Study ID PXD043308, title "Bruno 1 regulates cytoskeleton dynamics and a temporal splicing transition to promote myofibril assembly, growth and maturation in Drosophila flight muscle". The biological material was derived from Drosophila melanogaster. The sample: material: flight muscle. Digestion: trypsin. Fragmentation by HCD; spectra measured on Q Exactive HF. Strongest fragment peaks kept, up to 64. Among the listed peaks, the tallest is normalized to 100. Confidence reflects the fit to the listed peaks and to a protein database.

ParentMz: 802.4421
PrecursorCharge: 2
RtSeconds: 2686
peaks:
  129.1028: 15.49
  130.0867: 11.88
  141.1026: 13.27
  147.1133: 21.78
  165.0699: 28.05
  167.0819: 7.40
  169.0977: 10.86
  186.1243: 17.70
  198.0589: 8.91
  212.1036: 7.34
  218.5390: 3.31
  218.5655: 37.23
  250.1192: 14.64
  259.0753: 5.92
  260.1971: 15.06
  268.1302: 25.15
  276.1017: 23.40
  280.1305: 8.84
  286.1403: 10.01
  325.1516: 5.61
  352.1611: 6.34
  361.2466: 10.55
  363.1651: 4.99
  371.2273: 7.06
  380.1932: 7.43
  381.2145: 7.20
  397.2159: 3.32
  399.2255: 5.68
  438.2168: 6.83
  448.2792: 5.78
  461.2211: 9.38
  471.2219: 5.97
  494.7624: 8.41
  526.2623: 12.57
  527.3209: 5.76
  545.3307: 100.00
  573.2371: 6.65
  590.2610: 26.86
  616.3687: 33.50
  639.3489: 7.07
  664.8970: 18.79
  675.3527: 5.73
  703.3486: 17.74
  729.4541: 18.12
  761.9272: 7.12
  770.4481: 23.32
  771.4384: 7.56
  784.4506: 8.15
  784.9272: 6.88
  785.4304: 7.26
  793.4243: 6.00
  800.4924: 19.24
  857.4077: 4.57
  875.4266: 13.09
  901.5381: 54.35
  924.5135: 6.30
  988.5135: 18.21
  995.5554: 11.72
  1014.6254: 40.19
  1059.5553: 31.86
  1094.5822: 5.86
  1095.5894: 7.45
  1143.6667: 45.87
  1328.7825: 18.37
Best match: M(+15.99)QK(+57.02)EITALAPSTIK [0.90]
Mods: oxidation on M1 and carbamidomethylation on K3
Molecular formula: C69H122N18O23S
Calculated monoisotopic mass: 1602.8651 Da
Explained intensity: 76%
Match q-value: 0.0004
Precursor neutral mass: 1602.870 Da
Stretches of unproven order: M1-Q2
Identified fragments: y5 545.3307 | y9 901.5381 | y11 1143.6667 | y10 1014.6254 | y6 616.3687 | b9 1059.5553 | b4 590.2610 | internal-PST-H2O 268.1302 | b2 276.1017 | p-CH4SO++ 770.4481 | y1 147.1133 | y8 800.4924 | y12++ 664.8970 | y12 1328.7825 | b8 988.5135 | y7 729.4541 | b5 703.3486 | y1-H2O 129.1028 | y2 260.1971 | internal-AP-CO 141.1026 | b7 875.4266 | b4-CH4SO 526.2623 | y1-NH3 130.0867 | b9-CH4SO 995.5554 | internal-AP 169.0977 | y3 361.2466 | internal-PST 286.1403 | b3 461.2211 | b8++ 494.7624 | b2-CH4SO 212.1036 | b5-CH4SO 639.3489 | b7++ 438.2168 | b4-NH3 573.2371 | b8-CH4SO 924.5135 | b2-NH3 259.0753 | y4 448.2792 | y5-H2O 527.3209 | a5 675.3527 | internal-PSTI 399.2255